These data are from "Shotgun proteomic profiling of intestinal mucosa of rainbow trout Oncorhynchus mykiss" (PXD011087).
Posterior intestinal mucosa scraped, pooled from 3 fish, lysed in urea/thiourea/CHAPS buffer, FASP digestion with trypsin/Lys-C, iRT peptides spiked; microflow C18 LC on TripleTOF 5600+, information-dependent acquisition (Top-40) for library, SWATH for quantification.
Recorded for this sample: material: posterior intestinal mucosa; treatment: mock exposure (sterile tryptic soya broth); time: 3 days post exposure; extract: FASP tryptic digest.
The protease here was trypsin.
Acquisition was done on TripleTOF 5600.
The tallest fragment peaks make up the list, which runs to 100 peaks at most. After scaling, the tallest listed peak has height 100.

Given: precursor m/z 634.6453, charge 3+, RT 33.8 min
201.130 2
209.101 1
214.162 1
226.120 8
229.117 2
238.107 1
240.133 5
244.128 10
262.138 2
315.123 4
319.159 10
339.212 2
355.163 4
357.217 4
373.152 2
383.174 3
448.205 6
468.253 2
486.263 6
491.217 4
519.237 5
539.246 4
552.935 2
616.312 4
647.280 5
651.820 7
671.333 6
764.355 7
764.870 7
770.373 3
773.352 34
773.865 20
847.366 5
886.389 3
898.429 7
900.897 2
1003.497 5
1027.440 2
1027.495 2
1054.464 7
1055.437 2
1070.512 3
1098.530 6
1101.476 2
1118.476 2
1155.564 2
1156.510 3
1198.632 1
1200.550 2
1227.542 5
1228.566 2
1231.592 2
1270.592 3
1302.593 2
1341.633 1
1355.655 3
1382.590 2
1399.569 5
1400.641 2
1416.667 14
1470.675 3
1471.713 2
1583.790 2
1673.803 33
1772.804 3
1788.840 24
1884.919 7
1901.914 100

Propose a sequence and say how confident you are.
LDKENAIDRAEQAEGDK (very strong)

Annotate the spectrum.
262.138 y2 | 319.159 y3 | 448.205 y4 | 519.237 y5 | 847.366 y8 | 1003.497 y9 | 1231.592 y11 | 651.820 y12++ | 1416.667 y13 | 773.352 y14++ | 1673.803 y15 | 1788.840 y16 | 229.117 b2 | 357.217 b3 | 486.263 b4 | 671.333 b6 | 1583.790 b14 | 244.128 y2-H2O | 1101.476 y10-NH3 | 764.355 y14-H2O++ | 468.253 b4-H2O | 1901.914 precursor

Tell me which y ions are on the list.
y2, y3, y4, y5, y8, y9, y11, y12, y13, y14, y15 and y16.

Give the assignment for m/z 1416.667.
m/z 1416.667 is labelled y13, which refers to the last 13 residues (NAIDRAEQAEGDK), charge 1+.